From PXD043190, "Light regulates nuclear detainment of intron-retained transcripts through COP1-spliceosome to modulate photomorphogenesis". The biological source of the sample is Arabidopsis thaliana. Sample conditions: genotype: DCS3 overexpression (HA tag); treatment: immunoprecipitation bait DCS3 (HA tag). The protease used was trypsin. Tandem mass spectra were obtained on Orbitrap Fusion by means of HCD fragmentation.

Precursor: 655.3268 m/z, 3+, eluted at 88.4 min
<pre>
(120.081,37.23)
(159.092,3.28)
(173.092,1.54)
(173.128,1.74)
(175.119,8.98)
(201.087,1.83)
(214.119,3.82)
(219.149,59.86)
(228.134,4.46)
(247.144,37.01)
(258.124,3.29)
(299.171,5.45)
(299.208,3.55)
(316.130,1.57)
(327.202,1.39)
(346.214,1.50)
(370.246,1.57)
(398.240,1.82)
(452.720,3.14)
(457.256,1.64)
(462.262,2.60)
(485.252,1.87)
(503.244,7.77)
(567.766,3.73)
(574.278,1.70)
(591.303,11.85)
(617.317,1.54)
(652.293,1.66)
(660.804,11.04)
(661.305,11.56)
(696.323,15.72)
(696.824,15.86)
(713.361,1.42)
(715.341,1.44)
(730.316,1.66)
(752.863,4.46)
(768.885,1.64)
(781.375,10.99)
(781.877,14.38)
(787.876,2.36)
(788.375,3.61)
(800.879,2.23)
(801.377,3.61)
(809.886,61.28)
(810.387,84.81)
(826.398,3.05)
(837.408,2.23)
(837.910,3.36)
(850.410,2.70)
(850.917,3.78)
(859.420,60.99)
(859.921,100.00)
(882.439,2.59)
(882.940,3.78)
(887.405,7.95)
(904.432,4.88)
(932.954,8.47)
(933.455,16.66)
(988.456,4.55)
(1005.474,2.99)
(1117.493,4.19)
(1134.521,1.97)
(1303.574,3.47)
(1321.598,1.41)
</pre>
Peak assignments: y1 at 175.119 | y3 at 462.262 | y4 at 591.303 | y7 at 904.432 | y7(2+) at 452.720 | y8 at 1005.474 | y8(2+) at 503.244 | y9 at 1134.521 | y9(2+) at 567.766 | y10(2+) at 660.804 | y11(2+) at 696.323 | y12(2+) at 752.863 | y13(2+) at 781.375 | y14(2+) at 809.886 | y15(2+) at 859.420 | y16(2+) at 932.954 | b2 at 247.144 | b3 at 346.214 | y4-NH3 at 574.278 | y7-NH3 at 887.405 | y8-NH3 at 988.456 | y9-NH3 at 1117.493 | y10-NH3 at 1303.574 | y10-NH3(2+) at 652.293 | y14-H2O(2+) at 800.879 | y14-NH3(2+) at 801.377 | y15-H2O(2+) at 850.410 | a2 at 219.149 | int VGG at 214.119 | int GGL at 228.134 | int AW at 258.124 | int GGLA at 299.171 | int WE at 316.130 | int VGGL at 327.202 | int PTDEMR at 730.316 | imm(F) at 120.081 | imm(W) at 159.092 | y10(2+) 13C at 661.305 | y11(2+) 13C at 696.824 | y13(2+) 13C at 781.877 | y14(2+) 13C at 810.387 | y15-H2O(2+) 13C at 850.917 | y15(2+) 13C at 859.921 | y16(2+) 13C at 933.455
Interpretation: VFVGGLAWETPTDEMRR (very strong)
Modifications: none; Explained intensity: 94%; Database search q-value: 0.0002; Observed mass: 1962.959 Da; Residues the ladder does not order: P11-D13, M15-R16